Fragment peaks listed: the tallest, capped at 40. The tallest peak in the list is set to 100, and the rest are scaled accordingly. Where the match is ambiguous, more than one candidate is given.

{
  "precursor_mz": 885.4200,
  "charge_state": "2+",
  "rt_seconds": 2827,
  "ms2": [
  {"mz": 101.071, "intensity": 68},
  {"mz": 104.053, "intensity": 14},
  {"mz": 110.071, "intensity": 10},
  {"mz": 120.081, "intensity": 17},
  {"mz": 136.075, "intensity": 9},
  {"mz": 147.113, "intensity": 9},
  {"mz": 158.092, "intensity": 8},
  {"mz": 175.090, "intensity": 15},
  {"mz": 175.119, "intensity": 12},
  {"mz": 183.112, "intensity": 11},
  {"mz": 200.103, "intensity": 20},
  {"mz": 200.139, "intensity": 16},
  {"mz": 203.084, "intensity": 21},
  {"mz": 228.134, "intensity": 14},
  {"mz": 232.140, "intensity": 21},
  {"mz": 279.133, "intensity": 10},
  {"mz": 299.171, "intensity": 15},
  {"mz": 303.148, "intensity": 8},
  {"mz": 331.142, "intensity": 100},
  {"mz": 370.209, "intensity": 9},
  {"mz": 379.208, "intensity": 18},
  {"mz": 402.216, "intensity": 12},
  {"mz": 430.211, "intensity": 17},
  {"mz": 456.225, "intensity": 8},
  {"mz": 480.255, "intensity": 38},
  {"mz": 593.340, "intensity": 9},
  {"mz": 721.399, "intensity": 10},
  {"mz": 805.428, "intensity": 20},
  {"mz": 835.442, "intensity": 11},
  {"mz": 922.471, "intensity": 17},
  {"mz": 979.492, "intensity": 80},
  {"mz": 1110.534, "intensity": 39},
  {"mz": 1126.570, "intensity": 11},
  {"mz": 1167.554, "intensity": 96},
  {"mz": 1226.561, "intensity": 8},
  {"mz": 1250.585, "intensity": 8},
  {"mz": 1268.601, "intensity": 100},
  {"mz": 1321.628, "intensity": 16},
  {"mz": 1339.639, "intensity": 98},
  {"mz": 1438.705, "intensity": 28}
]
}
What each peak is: y1 at 175.119; y2 at 232.140; y3 at 379.208; y4 at 480.255; y5 at 593.340; y6 at 721.399; y7 at 835.442; y8 at 922.471; y9 at 979.492; y10 at 1110.534; y11 at 1167.554; y12 at 1268.601; y13 at 1339.639; y14 at 1438.705; b2 at 203.084; b3 at 331.142; b4 at 430.211; y1-NH3 at 158.092; y12-H2O at 1250.585; y13-H2O at 1321.628; a2 at 175.090; a3 at 303.148; a4 at 402.216; internal-AQ at 200.103; internal-QV-CO at 200.139; internal-QV at 228.134; internal-AQV at 299.171; internal-AQVA at 370.209; imm(Q) at 101.071; imm(M) at 104.053; imm(F) at 120.081
ID: MAQVATGMGSNQITFGR selected as M+1 [fairly high, 90%]
Mods: none
Intensity explained: 91%
Backbone bonds with an ion: 15 of 16
Protein: Epsin-2 (EPN2, O95208)
Position in protein: 154-170
Taxon: Homo sapiens
Order taken from the database: M1-A2

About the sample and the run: Species sampled: Homo sapiens. Sample conditions: strain: HEK293; material: cells; extract: total proteome; method: SILAC labelling; fraction: 01. Protease for the digest: trypsin. The spectra were recorded with HCD fragmentation.